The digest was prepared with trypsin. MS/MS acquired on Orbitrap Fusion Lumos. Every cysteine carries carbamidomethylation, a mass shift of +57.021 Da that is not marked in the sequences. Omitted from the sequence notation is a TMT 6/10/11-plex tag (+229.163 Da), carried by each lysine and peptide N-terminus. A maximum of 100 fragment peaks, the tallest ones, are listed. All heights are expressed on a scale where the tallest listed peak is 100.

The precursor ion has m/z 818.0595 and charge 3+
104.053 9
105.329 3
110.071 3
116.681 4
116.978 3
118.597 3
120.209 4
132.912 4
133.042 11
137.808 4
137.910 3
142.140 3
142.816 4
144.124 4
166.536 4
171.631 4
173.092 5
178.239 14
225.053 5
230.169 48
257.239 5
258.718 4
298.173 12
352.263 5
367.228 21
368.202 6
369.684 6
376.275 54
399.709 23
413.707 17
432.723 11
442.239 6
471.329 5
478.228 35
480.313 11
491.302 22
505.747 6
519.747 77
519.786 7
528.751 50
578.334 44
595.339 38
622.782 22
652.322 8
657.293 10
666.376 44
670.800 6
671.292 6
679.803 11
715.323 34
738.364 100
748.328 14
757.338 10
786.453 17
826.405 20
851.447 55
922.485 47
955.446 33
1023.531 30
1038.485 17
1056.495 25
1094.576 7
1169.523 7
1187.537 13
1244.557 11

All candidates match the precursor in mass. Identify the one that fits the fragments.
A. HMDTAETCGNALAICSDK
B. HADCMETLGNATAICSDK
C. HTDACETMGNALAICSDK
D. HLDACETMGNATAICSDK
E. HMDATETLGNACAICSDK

Candidate D. Count of matched b and y ions: 8 for A, 15 for B, 8 for C, 25 for D and 8 for E.

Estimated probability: 0.99
Matched peaks:
- 104.053: Imm-M
- 110.071: Imm-H
- 133.042: Imm-C(cam)
- 173.092: internal AT
- 230.169: intact tag
- 298.173: b3 2+
- 367.228: b1
- 369.684: y4 2+
- 376.275: y1
- 413.707: b5 2+
- 478.228: b6 2+
- 480.313: b2
- 491.302: y2
- 519.747: b7-H2O 2+
- 528.751: b7 2+
- 578.334: y3
- 595.339: b3
- 622.782: b9 2+
- 666.376: b4
- 670.800: b10-H2O 2+
- 671.292: b10-NH3 2+
- 679.803: b10 2+
- 715.323: b11 2+
- 738.364: y4
- 757.338: b12-NH3 2+
- 826.405: b5
- 851.447: y5
- 922.485: y6
- 955.446: b6
- 1023.531: y7
- 1038.485: b7-H2O
- 1056.495: b7
- 1094.576: y8
- 1169.523: b8-H2O
- 1187.537: b8
- 1244.557: b9